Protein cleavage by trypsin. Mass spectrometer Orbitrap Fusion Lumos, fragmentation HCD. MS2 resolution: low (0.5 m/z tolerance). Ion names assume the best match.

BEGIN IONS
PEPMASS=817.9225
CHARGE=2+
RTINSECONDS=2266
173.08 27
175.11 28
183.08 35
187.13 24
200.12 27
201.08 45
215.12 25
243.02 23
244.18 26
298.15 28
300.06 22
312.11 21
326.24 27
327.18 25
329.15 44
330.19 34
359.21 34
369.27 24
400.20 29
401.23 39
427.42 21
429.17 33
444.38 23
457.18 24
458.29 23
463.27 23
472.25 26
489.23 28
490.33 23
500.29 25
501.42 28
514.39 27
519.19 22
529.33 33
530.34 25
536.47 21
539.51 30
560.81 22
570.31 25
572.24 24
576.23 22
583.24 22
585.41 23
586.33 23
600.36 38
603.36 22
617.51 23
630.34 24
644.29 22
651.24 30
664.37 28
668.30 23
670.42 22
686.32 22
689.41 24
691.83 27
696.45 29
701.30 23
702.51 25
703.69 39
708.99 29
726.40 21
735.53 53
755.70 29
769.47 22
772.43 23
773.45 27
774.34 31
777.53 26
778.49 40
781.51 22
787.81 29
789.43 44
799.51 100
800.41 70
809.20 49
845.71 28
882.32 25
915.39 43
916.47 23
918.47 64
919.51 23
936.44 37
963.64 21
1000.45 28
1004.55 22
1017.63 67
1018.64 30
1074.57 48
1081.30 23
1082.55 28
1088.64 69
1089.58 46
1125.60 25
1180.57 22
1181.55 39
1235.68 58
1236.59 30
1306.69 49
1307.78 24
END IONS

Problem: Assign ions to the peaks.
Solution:
* 173.08 = a2
* 175.11 = y1
* 183.08 = b2-H2O
* 201.08 = b2
* 312.11 = b3-NH3
* 329.15 = b3
* 359.21 = y3
* 400.20 = b4
* 529.33 = b5-H2O
* 600.36 = b6-H2O
* 603.36 = y5
* 702.51 = y6
* 772.43 = y7-NH3
* 789.43 = y7
* 809.20 = precursor-H2O++
* 918.47 = y8
* 919.51 = y8 isotope
* 1017.63 = y9
* 1018.64 = y9 isotope
* 1088.64 = y10
* 1089.58 = y10 isotope
* 1235.68 = y11
* 1236.59 = y11 isotope
* 1306.69 = y12
* 1307.78 = y12 isotope

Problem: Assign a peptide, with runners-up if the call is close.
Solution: TVQAFAVESVEDIAR - confident

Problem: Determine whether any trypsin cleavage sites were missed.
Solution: None.

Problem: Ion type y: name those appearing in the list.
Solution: y1, y3, y5, y6, y7, y8, y9, y10, y11 and y12.